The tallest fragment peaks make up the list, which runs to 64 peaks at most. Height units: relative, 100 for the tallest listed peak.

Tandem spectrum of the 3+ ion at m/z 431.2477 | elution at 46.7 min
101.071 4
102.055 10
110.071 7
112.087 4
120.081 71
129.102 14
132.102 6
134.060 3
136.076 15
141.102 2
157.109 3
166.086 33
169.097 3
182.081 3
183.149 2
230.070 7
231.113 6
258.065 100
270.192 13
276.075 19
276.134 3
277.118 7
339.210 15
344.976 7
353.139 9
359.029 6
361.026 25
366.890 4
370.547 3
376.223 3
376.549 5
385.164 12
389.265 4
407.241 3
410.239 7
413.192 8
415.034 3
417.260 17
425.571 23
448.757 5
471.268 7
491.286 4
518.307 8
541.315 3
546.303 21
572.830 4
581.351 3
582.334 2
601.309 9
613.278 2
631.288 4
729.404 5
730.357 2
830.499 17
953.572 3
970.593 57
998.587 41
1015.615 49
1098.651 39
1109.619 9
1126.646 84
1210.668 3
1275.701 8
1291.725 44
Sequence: RLFEKRPAQF, 0.99
Mods: none
Precursor error: +1.2 ppm
Source protein: Leucine-rich repeat-containing protein 41 (LRRC41, Q15345)
Assignments:
101.071 4 immonium Q
102.055 10 immonium E
110.071 7 unassigned
112.087 4 immonium R-NH3
120.081 71 immonium F
129.102 14 unassigned
132.102 6 unassigned
134.060 3 unassigned
136.076 15 unassigned
141.102 2 unassigned
157.109 3 unassigned
166.086 33 y1
169.097 3 unassigned
182.081 3 unassigned
183.149 2 unassigned
230.070 7 unassigned
231.113 6 unassigned
258.065 100 unassigned
270.192 13 b2
276.075 19 unassigned
276.134 3 y2-H2O
277.118 7 y2-NH3
339.210 15 unassigned
344.976 7 unassigned
353.139 9 unassigned
359.029 6 unassigned
361.026 25 unassigned
366.890 4 unassigned
370.547 3 unassigned
376.223 3 unassigned
376.549 5 unassigned
385.164 12 unassigned
389.265 4 a3
407.241 3 b6-NH3 2+
410.239 7 unassigned
413.192 8 unassigned
415.034 3 unassigned
417.260 17 b3
425.571 23 parent-NH3 3+
448.757 5 unassigned
471.268 7 unassigned
491.286 4 b8-NH3 2+
518.307 8 a4
541.315 3 unassigned
546.303 21 b4
572.830 4 unassigned
581.351 3 unassigned
582.334 2 unassigned
601.309 9 y5-NH3
613.278 2 unassigned
631.288 4 unassigned
729.404 5 y6-NH3
730.357 2 unassigned
830.499 17 b6
953.572 3 unassigned
970.593 57 a8
998.587 41 b8
1015.615 49 unassigned
1098.651 39 a9
1109.619 9 b9-NH3
1126.646 84 b9
1210.668 3 unassigned
1275.701 8 unassigned
1291.725 44 parent

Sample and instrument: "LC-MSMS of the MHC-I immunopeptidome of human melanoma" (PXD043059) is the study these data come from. Material from Homo sapiens was analysed. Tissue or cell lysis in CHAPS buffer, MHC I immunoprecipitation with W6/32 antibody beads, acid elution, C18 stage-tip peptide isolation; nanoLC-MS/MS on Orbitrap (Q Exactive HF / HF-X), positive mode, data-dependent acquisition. The sample: extract: MHC class I immunoprecipitated peptides. A protease was not used on the sample before the peptides were measured.